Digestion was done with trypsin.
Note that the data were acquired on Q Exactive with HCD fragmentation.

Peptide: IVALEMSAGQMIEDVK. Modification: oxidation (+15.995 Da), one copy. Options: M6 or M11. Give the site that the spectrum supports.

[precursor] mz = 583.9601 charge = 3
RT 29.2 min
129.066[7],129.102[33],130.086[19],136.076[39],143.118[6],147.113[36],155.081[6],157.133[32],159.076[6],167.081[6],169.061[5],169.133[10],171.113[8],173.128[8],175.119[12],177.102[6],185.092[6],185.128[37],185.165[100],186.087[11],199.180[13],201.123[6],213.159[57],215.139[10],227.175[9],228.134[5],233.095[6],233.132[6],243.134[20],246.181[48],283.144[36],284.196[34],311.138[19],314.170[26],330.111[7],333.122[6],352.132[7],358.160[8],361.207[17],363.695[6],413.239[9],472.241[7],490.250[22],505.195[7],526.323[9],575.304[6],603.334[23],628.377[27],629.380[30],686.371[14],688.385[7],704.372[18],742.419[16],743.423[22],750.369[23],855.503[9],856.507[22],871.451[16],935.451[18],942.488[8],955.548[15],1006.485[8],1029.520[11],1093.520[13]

The modification is placed on M11, which gives IVALEMSAGQM[Oxidation]IEDVK. y_6 at 750.369, y_8 at 935.451 and y_10 at 1093.520: consistent with M11, not with M6.

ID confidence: 90%
Peak assignments: y_1 (147.113) | y_2 (246.181) | y_3 (361.207) | y_4 (490.250) | y_5 (603.334) | y_6 (750.369) | y_8 (935.451) | y_9 (1006.485) | y_10 (1093.520) | b_2 (213.159) | b_3 (284.196) | b_5 (526.323) | y_1-H2O (129.102) | y_1-NH3 (130.086) | y_4-H2O (472.241) | y_6-CH4SO (686.371) | y_8-CH4SO (871.451) | y_9-CH4SO (942.488) | y_10-CH4SO (1029.520) | a_2 (185.165) | internal ALE (314.170) | internal GQM[Oxidation] (333.122) | internal IED (358.160) | internal VALE (413.239) | internal M[Oxidation]IED (505.195)